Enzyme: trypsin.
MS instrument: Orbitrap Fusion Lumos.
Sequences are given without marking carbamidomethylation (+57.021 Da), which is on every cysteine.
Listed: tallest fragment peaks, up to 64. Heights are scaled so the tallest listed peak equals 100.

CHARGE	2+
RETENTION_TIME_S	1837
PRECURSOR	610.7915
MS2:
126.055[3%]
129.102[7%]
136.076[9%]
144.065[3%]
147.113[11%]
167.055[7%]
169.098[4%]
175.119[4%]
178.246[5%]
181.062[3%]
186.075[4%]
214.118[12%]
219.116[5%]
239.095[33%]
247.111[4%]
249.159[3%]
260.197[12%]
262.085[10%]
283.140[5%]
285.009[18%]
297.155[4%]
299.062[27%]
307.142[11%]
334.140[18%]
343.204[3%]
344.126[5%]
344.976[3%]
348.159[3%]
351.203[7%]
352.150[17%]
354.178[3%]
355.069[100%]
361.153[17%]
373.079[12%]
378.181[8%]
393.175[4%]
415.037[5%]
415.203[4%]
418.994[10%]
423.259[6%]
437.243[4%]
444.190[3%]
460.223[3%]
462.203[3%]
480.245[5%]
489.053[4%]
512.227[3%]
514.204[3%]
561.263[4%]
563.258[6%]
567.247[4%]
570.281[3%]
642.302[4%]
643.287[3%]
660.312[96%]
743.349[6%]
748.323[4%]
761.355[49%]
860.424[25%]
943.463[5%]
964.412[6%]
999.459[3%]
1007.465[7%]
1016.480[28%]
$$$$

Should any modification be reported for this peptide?
Yes. On the peptide: oxidation on M3.

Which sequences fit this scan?
VNM[Oxidation]VTPGQACK
Est. probability: 99%

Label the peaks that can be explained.
mz,ion
129.102,y1-H2O
147.113,y1
214.118,b2
283.140,internal PGQ
297.155,b3-CH4SO
307.142,y2
344.126,b3-NH3
348.159,internal M[Oxidation]VT
354.178,internal PGQA
361.153,b3
378.181,y3
460.223,b4
462.203,internal NM[Oxidation]VT
514.204,internal PGQAC
561.263,b5
563.258,y5
643.287,y6-NH3
660.312,y6
743.349,y7-H2O
761.355,y7
860.424,y8
943.463,y9-CH4SO
1007.465,y9

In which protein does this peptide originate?
Fructose-bisphosphate aldolase (g.28722, A0A1B6FL84, Cuerna arida), residues 232 to 242.

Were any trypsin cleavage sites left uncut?
No missed cleavages.

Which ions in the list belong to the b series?
b2, b3, b4 and b5.